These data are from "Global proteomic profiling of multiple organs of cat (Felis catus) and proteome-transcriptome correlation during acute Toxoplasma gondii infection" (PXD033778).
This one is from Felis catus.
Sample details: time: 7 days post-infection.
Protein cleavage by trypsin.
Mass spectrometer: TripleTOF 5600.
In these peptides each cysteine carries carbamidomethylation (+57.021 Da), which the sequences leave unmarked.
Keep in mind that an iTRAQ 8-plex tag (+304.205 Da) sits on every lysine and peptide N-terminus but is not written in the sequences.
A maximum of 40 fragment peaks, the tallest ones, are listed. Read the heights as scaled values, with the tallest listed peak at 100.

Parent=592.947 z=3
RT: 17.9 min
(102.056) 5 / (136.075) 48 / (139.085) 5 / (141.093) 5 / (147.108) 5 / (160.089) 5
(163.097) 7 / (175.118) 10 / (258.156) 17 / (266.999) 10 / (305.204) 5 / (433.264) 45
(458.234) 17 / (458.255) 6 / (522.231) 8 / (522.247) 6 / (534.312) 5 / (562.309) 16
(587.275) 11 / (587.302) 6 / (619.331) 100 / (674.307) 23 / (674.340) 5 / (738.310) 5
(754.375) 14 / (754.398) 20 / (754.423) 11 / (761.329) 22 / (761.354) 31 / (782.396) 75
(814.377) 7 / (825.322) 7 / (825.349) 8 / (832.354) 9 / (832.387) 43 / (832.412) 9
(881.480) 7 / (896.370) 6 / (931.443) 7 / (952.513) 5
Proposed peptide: QEGYVASSEAEM(ox)R - firm
Mods: oxidation on M12
Chemical formula: C66[13C]7H117N20[15N]O28S
Monoisotopic mass: 1775.8303 Da
Explained intensity: 67%
Backbone bonds with an ion: 9 of 12
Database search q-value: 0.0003
From protein: Titin (TTN, A0ABI8A553)
Taxon: Felis catus
Measured neutral mass: 1775.819 Da
Stretches of unproven order: S8-E9, A10-M12
Fragment matches: 175.12 -> y(1) +R | 522.23 -> y(4) +AEM(ox) | 738.31 -> y(6) +SE | 825.35 -> y(7) +S | 896.37 -> y(8) +A | 433.26 -> b(1) +Q | 562.31 -> b(2) +E | 619.33 -> b(3) +G | 782.40 -> b(4) +Y | 881.48 -> b(5) +V | 952.51 -> b(6) +A | 258.16 -> y(2)-CH4SO | 458.23 -> y(4)-CH4SO | 674.31 -> y(6)-CH4SO | 931.44 -> y(9)-CH4SO | 534.31 -> a(2) | 754.40 -> a(4) | 587.28 -> p-NH3+++ | 102.06 -> Imm-E | 136.08 -> Imm-Y